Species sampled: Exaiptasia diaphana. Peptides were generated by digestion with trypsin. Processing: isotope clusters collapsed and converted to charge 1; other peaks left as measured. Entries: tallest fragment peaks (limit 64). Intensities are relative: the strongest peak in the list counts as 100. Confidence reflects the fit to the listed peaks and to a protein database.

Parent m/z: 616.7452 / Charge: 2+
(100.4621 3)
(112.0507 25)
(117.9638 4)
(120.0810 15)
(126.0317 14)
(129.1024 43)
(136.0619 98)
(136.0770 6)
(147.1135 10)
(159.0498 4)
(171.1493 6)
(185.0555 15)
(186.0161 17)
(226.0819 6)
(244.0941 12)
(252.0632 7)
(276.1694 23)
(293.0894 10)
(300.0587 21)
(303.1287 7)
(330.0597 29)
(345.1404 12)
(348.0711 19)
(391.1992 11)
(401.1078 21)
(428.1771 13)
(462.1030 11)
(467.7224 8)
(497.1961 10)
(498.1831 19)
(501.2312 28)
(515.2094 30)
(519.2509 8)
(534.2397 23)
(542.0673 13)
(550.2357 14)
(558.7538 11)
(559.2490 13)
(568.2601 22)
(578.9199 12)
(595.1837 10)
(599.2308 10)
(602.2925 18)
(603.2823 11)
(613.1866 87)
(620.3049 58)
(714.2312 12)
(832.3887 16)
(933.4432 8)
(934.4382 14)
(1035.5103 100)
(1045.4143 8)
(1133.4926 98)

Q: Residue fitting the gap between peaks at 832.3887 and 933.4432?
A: Observed 101.0545, residue mass 101.0477, matched to threonine (T).

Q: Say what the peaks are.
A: 186.0161 y1, 300.0587 y2, 401.1078 y3, 613.1866 y5, 714.2312 y6, 276.1694 b2, 391.1992 b3, 519.2509 b4, 620.3049 b5, 832.3887 b7, 933.4432 b8, 303.1287 y3-H3PO4, 515.2094 y5-H3PO4, 595.1837 y5-H2O, 602.2925 b5-H2O, 603.2823 b5-NH3, 345.1404 int(DQT), 428.1771 int(PDTN), 120.0810 imm(F)

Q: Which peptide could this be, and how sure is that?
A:
#1 FKDQTPDTNS[+79.9663] | strong

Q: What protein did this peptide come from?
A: ubiquitinyl hydrolase 1 (A0A913Y319), residues 1636 to 1645.

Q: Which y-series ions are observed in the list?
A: y1, y2, y3, y5 and y6.

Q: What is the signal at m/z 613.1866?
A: m/z 613.1866 represents y5, namely the last 5 residues (PDTNS), charge 1+.

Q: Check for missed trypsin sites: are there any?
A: 1 (after K2).